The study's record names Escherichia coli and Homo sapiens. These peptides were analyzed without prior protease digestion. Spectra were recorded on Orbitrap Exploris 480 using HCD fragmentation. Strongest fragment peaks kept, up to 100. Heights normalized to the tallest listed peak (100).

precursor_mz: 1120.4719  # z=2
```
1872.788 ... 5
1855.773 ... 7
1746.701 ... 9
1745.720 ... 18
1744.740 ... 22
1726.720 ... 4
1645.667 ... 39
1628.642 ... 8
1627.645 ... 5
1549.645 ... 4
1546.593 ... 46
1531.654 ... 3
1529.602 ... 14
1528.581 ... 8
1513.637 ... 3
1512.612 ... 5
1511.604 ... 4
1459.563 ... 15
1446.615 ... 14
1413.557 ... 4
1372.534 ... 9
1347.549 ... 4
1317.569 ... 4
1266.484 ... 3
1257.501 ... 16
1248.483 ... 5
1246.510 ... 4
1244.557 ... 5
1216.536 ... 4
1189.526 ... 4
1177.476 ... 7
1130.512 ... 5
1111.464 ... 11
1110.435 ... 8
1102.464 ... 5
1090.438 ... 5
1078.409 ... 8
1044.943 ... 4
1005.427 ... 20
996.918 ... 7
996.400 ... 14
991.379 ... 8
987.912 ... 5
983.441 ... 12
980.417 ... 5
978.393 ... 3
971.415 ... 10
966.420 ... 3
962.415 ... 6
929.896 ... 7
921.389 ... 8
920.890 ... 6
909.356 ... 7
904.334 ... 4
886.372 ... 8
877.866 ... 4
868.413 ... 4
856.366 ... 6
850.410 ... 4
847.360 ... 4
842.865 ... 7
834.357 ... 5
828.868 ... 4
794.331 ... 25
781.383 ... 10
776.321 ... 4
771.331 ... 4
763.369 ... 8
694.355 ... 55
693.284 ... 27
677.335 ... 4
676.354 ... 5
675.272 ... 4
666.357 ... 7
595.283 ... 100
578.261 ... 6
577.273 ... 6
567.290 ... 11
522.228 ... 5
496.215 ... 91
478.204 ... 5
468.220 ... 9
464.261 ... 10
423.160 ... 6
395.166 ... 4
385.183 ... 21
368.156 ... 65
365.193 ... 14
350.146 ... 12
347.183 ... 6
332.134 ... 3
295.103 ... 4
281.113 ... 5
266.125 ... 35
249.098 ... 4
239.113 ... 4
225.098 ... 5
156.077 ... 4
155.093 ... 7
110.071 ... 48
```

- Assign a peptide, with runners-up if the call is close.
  {"TEHQVVSSDFNSDTHSSTFD": "99%"}

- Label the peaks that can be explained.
  281.113 (y2), 693.284 (y6), 794.331 (y7), 909.356 (y8), 996.400 (y9), 1110.435 (y10), 1257.501 (y11), 1372.534 (y12), 1459.563 (y13), 1546.593 (y14), 1645.667 (y15), 1744.740 (y16), 1872.788 (y17), 1005.427 (y18^2), 368.156 (b3), 496.215 (b4), 595.283 (b5), 694.355 (b6), 781.383 (b7), 868.413 (b8), 983.441 (b9), 1130.512 (b10), 1244.557 (b11), 1446.615 (b13), 842.865 (b15^2), 886.372 (b16^2), 929.896 (b17^2), 980.417 (b18^2), 675.272 (y6-H2O), 776.321 (y7-H2O), 1528.581 (y14-H2O), 1627.645 (y15-H2O), 1628.642 (y15-NH3), 1726.720 (y16-H2O), 1855.773 (y17-NH3), 996.918 (y18-NH3^2), 350.146 (b3-H2O), 478.204 (b4-H2O), 577.273 (b5-H2O), 578.261 (b5-NH3), 763.369 (b7-H2O), 850.410 (b8-H2O), 966.420 (b9-NH3), 834.357 (b15-NH3^2), 877.866 (b16-NH3^2), 920.890 (b17-H2O^2), 921.389 (b17-NH3^2), 971.415 (b18-H2O^2), 1044.943 (b19-H2O^2), 468.220 (a4), 567.290 (a5), 666.357 (a6), 1111.464 (parent-H2O^2), 225.098 (int. HS), 239.113 (int. TH), 266.125 (int. HQ), 365.193 (int. HQV), 395.166 (int. EHQ), 464.261 (int. HQVV), 110.071 (imm H)

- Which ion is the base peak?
  Assignment for m/z 595.283: b5, i.e. the first 5 residues (TEHQV), charge 1+.